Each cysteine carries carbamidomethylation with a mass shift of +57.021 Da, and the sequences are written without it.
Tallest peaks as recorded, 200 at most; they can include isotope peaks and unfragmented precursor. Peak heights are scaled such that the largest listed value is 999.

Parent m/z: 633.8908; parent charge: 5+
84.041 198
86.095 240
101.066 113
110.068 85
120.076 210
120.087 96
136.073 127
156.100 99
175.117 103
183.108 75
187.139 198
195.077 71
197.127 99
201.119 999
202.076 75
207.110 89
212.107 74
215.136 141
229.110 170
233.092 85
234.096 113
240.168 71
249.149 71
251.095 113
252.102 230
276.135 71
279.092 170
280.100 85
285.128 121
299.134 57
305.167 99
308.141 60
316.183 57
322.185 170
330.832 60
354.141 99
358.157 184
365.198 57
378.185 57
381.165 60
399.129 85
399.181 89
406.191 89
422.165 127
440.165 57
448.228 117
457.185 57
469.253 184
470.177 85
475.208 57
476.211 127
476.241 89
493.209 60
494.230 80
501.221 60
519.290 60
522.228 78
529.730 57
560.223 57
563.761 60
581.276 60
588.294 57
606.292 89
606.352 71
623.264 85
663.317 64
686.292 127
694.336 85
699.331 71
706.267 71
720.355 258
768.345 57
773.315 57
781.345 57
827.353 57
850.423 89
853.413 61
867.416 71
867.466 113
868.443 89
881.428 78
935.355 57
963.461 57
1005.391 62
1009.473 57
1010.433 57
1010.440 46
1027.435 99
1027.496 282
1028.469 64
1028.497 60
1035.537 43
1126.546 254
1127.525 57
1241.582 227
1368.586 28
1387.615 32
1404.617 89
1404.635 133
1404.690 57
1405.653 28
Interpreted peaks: 175.12 -> y1 | 322.19 -> y2 | 469.25 -> y3 | 720.36 -> y5 | 867.42 -> y6 | 1126.55 -> y8 | 563.76 -> y8^2+ | 1404.62 -> y10 | 1404.64 -> y24^2+ | 358.16 -> b3 | 1027.44 -> b10 | 305.17 -> y2-NH3 | 1010.43 -> y7-NH3 | 1387.62 -> y10-NH3 | 686.29 -> b13-H2O^2+ | 201.12 -> a2 | 86.10 -> imm. L/I | 110.07 -> imm. H | 136.07 -> imm. Y
Best candidate: DLELGGHM[Oxidation]ASFQSSATIYDVCFNHFFR
Chance of being right: 90%
Theoretical neutral mass: 3164.4120 Da | Explained intensity: 32% | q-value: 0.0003 | From protein: Pyruvate dehydrogenase E1 component (aceE, P0AFG9) | Location: 101-127 | Measured neutral mass: 3164.418 Da

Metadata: Organism of origin: Escherichia coli. Sample details: extract: phosphopeptide enrichment. Proteins were subjected to digestion with trypsin. MS used: TripleTOF 5600.